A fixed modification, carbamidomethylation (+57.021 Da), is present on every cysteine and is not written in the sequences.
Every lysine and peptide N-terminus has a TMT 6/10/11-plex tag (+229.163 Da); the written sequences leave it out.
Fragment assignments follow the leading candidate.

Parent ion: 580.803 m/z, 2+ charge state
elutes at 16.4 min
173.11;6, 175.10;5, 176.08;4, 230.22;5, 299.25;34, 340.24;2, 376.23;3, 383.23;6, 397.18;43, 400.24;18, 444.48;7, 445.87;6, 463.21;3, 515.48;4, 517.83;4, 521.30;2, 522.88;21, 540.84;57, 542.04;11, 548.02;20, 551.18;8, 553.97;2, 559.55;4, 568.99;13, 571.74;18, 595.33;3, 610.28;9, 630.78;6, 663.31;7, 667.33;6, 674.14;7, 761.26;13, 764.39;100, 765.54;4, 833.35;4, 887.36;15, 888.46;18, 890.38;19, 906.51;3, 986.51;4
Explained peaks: y1 = 175.10 | y4 = 400.24 | y6 = 610.28 | y7 = 667.33 | y8 = 764.39 | b1 = 397.18 | b3 = 551.18 | b5 = 761.26 | b8 = 986.51 | b5-H3PO4 = 663.31 | b8-H3PO4 = 888.46 | a7 = 887.36 | parent-H2O^2 = 571.74 | y8 M+1 = 765.54
Suggested sequence: S[+79.9663]PGPLPGAR - near certain
Intensity explained: 51%
Cleavages seen: 5 of 8
From protein: Insulin gene enhancer protein ISL-2 (ISL2, Q96A47)
Position in protein: 157-165
Precursor neutral mass: 1159.591 Da
Order taken from the database: P4-L5, P6-A8

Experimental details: The sample analysed here came from Homo sapiens. Sample details: strain: HEK293T; material: cells; extract: phosphopeptide enrichment (Fe-NTA); fraction: 4. Proteolysis was carried out with trypsin. Fragment spectra were generated by CID and measured on Orbitrap Fusion Lumos. Fragment tolerance: 0.5 m/z.